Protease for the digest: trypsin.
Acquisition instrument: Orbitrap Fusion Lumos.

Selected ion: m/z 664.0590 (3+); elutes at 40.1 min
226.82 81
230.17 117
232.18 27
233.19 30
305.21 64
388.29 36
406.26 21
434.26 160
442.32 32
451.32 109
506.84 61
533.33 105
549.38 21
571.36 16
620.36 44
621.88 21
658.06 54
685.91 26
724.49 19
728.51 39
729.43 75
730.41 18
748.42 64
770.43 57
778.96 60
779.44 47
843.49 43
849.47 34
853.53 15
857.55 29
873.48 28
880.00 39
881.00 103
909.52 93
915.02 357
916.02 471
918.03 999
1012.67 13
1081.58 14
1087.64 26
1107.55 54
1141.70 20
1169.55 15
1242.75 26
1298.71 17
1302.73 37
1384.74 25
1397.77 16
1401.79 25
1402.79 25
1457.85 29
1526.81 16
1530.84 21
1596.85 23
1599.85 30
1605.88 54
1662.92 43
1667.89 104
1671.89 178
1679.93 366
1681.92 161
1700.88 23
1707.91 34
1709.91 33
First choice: [TMTpro]-EVSQTEEK[TMTpro]K[TMTpro] (very high, 99%)
Modified residues: a TMTpro tag on the N-terminus, a TMTpro tag on K8 and a TMTpro tag on K9 | Calculated mass: 1989.1564 Da | Explained intensity: 23% | Backbone bonds with an ion: 8 of 8 | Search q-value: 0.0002 | Precursor neutral mass: 1989.155 Da | Order taken from the database: none
Fragment matches:
305.21 intact tag
406.26 a1+
434.26 b1+
442.32 y2++
451.32 y1+
506.84 y3++
533.33 b2+
571.36 y4++
620.36 b3+
621.88 y5++
658.06 p-H2O+++
685.91 y6++
729.43 y7++
730.41 b4-H2O+
748.42 b4+
770.43 b8++
778.96 y8++
849.47 b5+
1012.67 y3+
1107.55 b7+
1141.70 y4+
1242.75 y5+
1457.85 y7+